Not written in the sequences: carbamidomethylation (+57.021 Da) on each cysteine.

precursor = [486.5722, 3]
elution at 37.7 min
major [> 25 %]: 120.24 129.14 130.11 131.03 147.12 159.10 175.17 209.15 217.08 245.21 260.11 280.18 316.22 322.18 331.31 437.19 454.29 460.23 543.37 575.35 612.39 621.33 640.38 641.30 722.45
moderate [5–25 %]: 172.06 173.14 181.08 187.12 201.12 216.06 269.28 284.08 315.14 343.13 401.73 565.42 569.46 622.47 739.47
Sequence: AHLDQGNFDEALK
Conf.: firm
Alternative assignments: -
Modifications: none
Cleavages seen: 10 of 12
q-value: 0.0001
Precursor neutral mass: 1456.695 Da
Stretches of unproven order: A1-H2, G6-N7
Assigned peaks: 120.24 is immonium F, 129.14 is y1-H2O, 147.12 is y1, 181.08 is a2, 209.15 is b2, 260.11 is y2, 322.18 is b3, 331.31 is y3, 437.19 is b4, 460.23 is y4, 565.42 is b5, 575.35 is y5, 722.45 is y6

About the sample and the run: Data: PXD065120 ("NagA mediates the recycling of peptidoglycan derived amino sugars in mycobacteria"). Sample organism: Mycolicibacterium smegmatis. The sample: material: whole cells; medium: Middlebrook 7H9; time: mid-exponential phase (OD600 0.8); genotype: nagA deletion mutant. Peptides were generated by digestion with trypsin. MS instrument: Orbitrap Fusion. Fragments were measured at unit resolution, so match them within 0.5 m/z.